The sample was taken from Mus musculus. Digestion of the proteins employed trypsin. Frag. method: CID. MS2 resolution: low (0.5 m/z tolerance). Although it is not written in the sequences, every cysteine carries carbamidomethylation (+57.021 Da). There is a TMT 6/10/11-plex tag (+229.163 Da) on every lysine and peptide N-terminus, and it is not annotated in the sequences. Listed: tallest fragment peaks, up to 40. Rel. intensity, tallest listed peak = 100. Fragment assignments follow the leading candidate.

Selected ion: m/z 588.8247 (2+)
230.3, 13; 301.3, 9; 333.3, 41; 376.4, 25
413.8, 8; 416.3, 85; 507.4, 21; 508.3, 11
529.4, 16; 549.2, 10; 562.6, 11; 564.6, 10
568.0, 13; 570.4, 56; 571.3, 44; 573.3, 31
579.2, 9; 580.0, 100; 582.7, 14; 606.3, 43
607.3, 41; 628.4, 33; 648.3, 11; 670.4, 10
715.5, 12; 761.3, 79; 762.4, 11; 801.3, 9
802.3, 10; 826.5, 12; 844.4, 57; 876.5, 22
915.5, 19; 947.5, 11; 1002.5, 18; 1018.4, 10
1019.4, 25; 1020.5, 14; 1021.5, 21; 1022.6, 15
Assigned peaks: 333.3 [y3] | 549.2 [y5] | 648.3 [y6] | 761.3 [y7] | 876.5 [y8] | 301.3 [b1] | 416.3 [b2] | 529.4 [b3] | 628.4 [b4] | 715.5 [b5] | 844.4 [b6] | 915.5 [b7] | 1002.5 [b8] | 826.5 [b6-H2O] | 580.0 [precursor-H2O++] | 762.4 [y7 isotope]
Candidates, best first: {"ADIVSEASR": 0.99}
Modified residues: only the fixed ones; Calculated mass: 1175.6349 Da; Precursor mass error: -0.1 ppm; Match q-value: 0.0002; Protein: Oxysterol-binding protein-related protein 1 (Osbpl1a, Q91XL9); Location: 401-409; Observed mass: 1175.635 Da